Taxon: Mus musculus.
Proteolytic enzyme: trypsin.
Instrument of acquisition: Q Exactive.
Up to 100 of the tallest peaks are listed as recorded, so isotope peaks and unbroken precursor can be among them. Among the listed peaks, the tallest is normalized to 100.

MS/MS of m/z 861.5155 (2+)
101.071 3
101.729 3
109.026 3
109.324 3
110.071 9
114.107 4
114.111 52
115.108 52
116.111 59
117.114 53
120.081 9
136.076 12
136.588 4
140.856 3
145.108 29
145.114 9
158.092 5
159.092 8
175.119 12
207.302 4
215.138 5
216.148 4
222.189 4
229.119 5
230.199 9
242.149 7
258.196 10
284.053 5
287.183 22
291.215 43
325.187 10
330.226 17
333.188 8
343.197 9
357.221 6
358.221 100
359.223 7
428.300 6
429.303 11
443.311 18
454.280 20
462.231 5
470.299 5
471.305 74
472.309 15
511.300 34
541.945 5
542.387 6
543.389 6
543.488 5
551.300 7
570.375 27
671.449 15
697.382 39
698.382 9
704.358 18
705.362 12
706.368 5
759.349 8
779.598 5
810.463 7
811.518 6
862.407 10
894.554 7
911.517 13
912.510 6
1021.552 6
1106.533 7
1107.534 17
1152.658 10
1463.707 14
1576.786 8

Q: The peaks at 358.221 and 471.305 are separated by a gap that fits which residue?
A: A residue mass of 113.084, that of leucine or isoleucine (L/I), matches the observed gap of 113.084.

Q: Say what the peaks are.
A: 291.215 is y1, 454.280 is y2, 511.300 is y3, 697.382 is y4, 810.463 is y5, 911.517 is y6, 1152.658 is y8, 216.148 is b1, 287.183 is b2, 358.221 is b3, 471.305 is b4, 570.375 is b5, 811.518 is b7, 1021.552 is y7-H2O, 894.554 is b8-H2O, 330.226 is a3, 443.311 is a4, 215.138 is internal TI, 242.149 is internal LQ, 325.187 is internal LQT-H2O, 343.197 is internal LQT, 101.071 is Q immonium, 136.076 is Y immonium, 159.092 is W immonium, 145.108 is tag ion, 114.107 is reporter, 114.111 is reporter, 115.108 is reporter, 116.111 is reporter, 117.114 is reporter, 359.223 is b3 M+1, 472.309 is b4 M+1, 698.382 is y4 M+1

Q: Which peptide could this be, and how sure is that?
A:
1. [iTRAQ4plex]-AAALVLQTIWGYK[iTRAQ4plex] - 0.99